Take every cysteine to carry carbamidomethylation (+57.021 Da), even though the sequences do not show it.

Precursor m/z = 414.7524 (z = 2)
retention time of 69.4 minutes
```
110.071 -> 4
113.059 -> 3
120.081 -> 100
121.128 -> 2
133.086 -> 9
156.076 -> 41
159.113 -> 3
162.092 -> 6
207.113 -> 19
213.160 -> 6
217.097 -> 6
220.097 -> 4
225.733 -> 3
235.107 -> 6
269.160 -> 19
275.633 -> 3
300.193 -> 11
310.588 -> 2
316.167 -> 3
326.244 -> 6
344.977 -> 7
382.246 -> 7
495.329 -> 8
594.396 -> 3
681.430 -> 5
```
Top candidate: FSVLLLH
Est. probability: 99%
Alternative assignments: nothing close
Modifications: none
Theoretical neutral mass: 827.4905 Da
Mass error: -0.3 ppm
Explained intensity: 85%
Bond coverage: 6 of 6
Residues whose order the peaks leave open: none
Ion assignments: 156.076 y1, 269.160 y2, 382.246 y3, 495.329 y4, 594.396 y5, 681.430 y6, 235.107 b2, 217.097 b2-18, 316.167 b3-18, 207.113 a2, 213.160 int(VL), 300.193 int(SVL), 326.244 int(VLL), 110.071 H immonium, 120.081 F immonium

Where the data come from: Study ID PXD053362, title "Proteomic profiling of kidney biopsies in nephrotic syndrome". Species: Homo sapiens. Experimental condition: material: laser-microdissected kidney biopsy tissue (FFPE); clinical group: idiopathic nephrotic syndrome. Protease: trypsin. Run on Orbitrap Exploris 480, fragmented with HCD.